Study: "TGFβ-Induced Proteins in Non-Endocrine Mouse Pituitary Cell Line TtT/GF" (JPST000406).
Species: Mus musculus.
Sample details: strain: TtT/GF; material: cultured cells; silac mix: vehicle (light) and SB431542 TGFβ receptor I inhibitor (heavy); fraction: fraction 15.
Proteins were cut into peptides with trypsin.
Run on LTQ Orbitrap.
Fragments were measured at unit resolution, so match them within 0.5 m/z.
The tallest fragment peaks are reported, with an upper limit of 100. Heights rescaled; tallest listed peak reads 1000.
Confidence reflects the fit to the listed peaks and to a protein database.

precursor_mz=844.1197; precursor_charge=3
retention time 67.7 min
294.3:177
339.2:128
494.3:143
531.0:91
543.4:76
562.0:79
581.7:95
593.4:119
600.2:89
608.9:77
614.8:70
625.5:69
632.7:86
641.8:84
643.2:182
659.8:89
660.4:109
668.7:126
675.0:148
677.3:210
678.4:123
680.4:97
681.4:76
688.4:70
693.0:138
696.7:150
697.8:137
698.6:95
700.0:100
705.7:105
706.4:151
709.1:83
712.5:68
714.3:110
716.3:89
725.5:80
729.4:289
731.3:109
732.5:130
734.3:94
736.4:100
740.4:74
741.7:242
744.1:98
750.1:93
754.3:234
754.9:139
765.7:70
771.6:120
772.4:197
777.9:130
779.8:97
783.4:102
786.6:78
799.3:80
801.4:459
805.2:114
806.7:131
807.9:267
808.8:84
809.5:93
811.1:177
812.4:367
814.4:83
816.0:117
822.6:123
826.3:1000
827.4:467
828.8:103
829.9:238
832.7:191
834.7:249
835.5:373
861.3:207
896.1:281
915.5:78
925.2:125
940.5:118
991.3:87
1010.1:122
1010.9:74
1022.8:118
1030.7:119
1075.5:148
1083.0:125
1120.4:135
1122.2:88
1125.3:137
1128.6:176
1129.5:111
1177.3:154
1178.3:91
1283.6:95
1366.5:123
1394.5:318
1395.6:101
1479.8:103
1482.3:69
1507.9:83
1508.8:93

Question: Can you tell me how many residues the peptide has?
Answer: Length: 25 residues.

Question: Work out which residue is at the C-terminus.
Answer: The residue is arginine (R).

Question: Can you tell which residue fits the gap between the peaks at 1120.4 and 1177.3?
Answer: With a residue mass of 57.0, glycine (G) matches the gap of 56.9.

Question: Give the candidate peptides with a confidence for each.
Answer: AHLQGPTGTSVAGPQTSEAFVITVR[Label:13C(6)] (firm)

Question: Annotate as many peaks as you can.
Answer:
y4 494.3
y12++ 677.3
y13++ 705.7
y6 740.4
b17-H2O++ 786.6
b19++ 896.1
y8 940.5
b22++ 1075.5
b12 1120.4
b13 1177.3
b13 isotope 1178.3

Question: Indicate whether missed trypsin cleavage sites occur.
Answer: None.